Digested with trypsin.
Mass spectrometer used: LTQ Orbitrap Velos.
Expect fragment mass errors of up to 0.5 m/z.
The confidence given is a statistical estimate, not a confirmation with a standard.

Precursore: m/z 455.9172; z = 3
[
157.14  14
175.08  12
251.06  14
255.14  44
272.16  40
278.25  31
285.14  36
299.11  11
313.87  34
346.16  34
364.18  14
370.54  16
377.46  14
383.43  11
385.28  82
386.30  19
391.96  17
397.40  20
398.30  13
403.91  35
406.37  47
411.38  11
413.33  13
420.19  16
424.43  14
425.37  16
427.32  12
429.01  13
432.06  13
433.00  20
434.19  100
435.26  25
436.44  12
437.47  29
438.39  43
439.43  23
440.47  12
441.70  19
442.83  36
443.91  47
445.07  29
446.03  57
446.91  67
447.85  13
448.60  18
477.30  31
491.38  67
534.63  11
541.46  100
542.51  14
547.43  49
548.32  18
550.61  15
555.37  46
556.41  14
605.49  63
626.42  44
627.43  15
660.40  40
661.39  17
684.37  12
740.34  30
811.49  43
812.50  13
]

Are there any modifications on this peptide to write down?
Negative.

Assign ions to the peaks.
175.08: y1, 272.16: y2, 385.28: y3, 555.37: y5, 626.42: y6, 313.87: y6++, 541.46: y11++, 605.49: y12++, 157.14: b2, 285.14: b3, 740.34: b8, 811.49: b9, 406.37: b9++, 491.38: b11++, 364.18: b4-H2O, 397.40: b9-H2O++, 446.91: b10-H2O++, 386.30: y3 iso1, 556.41: y5 iso1, 627.43: y6 iso1

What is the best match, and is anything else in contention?
* GVQPGDSVAVALPR | 0.99

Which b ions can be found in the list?
b2, b3, b8, b9 and b11.

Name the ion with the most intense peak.
For m/z 541.46, the assignment is y11++: the last 11 residues (PGDSVAVALPR), charge 2+.

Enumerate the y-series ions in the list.
y1, y2, y3, y5, y6, y11 and y12.

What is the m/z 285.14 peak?
The peak at m/z 285.14 is the ion b3, which here means the first 3 residues (GVQ), charge 1+.